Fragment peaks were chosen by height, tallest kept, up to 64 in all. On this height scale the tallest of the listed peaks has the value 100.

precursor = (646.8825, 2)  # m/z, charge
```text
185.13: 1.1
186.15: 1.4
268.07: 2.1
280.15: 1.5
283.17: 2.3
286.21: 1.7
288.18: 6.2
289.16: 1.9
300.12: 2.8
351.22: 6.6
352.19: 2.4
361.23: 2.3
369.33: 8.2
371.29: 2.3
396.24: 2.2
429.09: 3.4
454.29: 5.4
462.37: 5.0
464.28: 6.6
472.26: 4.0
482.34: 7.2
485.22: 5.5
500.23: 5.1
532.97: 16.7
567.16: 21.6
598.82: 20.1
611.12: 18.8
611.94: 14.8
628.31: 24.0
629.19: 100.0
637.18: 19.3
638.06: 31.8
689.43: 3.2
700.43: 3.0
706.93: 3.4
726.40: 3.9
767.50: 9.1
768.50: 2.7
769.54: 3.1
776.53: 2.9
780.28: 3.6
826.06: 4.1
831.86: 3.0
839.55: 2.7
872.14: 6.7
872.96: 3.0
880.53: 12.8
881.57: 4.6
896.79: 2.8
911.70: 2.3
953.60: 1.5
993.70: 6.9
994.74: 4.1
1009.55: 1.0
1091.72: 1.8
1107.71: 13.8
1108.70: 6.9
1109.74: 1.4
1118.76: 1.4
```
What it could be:
1. [Carbamidomethyl]-KNILLSIGSYK (confidence 60%)
2. K[Carbamidomethyl]NILLSIGSYK (confidence 30%)
The doubt is over which residue is modified.
Source protein: Multifunctional protein URA2 (URA2, P07259) | Location: 1361-1371 | Neutral mass: 1291.750 Da
Labelled peaks (best match):
mz,ion
454.29,y4
767.50,y7
880.53,y8
993.70,y9
1107.71,y10
186.15,b1
300.12,b2
726.40,b6
839.55,b7
283.17,b2-NH3
396.24,b3-NH3
638.06,precursor-H2O^2
768.50,y7 13C
881.57,y8 13C
994.74,y9 13C
1108.70,y10 13C

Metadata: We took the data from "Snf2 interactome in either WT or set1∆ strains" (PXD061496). The sample originates from Saccharomyces cerevisiae. The study asks whether the histone H3K4 methyltransferase complex SET1C/COMPASS interacts with and methylates the SWI/SNF remodeler subunit Snf2 in vivo. GFP-tagged Snf2 was affinity-purified with GFP nanobodies from wild-type and set1 deletion yeast strains (three biological replicates each, plus untagged controls), and co-purifying proteins and modifications were identified by LC-MS/MS. Experimental condition: material: Snf2-GFP affinity purification; extract: GFP nanobody pull-down, in-gel trypsin digest. Proteolysis: trypsin. Note that the instrument was Orbitrap Fusion. Low-resolution MS/MS; allow 0.5 m/z on fragment masses.